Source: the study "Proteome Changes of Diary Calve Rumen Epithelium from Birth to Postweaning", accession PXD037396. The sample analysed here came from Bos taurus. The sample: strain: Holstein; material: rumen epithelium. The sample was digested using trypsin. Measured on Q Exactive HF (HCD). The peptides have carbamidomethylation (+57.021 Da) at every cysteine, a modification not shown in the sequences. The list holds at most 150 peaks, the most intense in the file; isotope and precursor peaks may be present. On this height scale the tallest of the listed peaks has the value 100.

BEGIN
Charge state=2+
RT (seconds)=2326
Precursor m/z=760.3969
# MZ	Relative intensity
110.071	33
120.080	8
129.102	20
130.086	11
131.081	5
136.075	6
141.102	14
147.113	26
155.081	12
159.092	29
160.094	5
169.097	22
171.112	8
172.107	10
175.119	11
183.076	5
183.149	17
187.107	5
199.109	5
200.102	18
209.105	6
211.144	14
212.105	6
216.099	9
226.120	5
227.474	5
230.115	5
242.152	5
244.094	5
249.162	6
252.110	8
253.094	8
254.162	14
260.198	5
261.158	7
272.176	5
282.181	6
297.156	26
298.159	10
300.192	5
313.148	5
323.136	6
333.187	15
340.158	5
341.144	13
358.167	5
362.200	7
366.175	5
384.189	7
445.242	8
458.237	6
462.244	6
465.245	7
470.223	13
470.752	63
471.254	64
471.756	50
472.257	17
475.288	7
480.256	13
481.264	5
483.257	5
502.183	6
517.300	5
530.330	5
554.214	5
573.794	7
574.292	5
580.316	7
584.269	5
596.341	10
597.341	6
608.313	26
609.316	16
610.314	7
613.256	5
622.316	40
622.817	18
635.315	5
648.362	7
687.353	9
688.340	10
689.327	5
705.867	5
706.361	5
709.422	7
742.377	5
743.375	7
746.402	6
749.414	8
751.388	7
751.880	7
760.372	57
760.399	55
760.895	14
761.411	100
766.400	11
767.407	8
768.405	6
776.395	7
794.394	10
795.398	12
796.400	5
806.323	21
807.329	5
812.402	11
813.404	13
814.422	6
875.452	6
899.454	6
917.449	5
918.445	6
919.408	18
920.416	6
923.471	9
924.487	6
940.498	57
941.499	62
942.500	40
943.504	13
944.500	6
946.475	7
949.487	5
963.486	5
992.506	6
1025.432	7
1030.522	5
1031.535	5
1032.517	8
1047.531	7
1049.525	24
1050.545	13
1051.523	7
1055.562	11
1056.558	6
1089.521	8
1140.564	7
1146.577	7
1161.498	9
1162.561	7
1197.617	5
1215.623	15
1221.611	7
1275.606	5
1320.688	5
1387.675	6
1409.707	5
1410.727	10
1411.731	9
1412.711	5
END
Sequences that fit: {"QAGTISMDLQLTNK": "90%"}
Formula: C63H110N18O23S
Calculated mass: 1518.7712 Da
Error: +5.3 ppm
Intensity explained: 17%
Protein's organism: Bos taurus
Measured neutral mass: 1518.779 Da
Residues the ladder does not order: Q1-A2, G3-T4, S6-M7, D8-L9
Marked peaks: 471.254 is b5, 147.113 is y1, 1049.525 is y9, 129.102 is y1-H2O, 200.102 is b2, 472.257 is b5 isotope, 341.144 is b4-NH3, 130.086 is y1-NH3, 172.107 is a2, 687.353 is y13-H2O++, 1032.517 is y9-NH3, 751.388 is precursor-H2O++, 362.200 is y3, 1140.564 is b11-H2O, 751.880 is precursor-NH3++, 475.288 is y4, 261.158 is y2, 814.422 is y7-NH3, 918.445 is b9 isotope, 340.158 is b4-H2O, 1320.688 is y12, 358.167 is b4, 1031.535 is y9-H2O, 183.076 is b2-NH3, 689.327 is b7, 917.449 is b9
Looks chimeric with: IPAQSVILLHACAHNPTGVDPRPEQWK (4+), giving 211.144 is b2, 282.181 is b3, 596.341 is b6, 709.422 is b7, 940.498 is y7, 1409.707 is y12